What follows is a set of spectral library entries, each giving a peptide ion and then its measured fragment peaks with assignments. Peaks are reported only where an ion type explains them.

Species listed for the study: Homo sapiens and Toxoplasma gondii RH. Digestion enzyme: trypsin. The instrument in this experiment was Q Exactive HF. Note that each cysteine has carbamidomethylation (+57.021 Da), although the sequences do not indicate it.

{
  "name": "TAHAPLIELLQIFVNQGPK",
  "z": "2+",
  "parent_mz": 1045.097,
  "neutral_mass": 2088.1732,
  "ms2": [[1709.00, 100, "y15"], [789.43, 16, "y7"], [310.15, 16, "b3"], [1385.77, 16, "y12"], [1143.65, 14, "y10"], [1030.56, 13, "y9"], [1691.97, 13, "y15-NH3"], [381.19, 11, "b4"], [902.51, 11, "y8"], [1498.87, 10, "y13"], [1256.73, 9, "y11"], [1013.54, 8, "y9-NH3"], [543.29, 7, "y5"], [833.45, 6, "b8"], [642.36, 6, "y6"], [679.43, 4, "int PLIELL"], [353.19, 3, "a4"], [566.36, 3, "int PLIEL"], [946.54, 3, "b9"], [591.33, 2, "b6"], [209.10, 2, "int AH"], [453.27, 2, "int PLIE"], [704.41, 2, "b7"], [292.14, 2, "b3-H2O"], [301.19, 2, "y3"], [110.07, 1, "imm. H"], [526.26, 1, "y5-NH3"], [429.25, 1, "y4"], [211.14, 1, "int PL"]]
}
Assignment confidence: 99%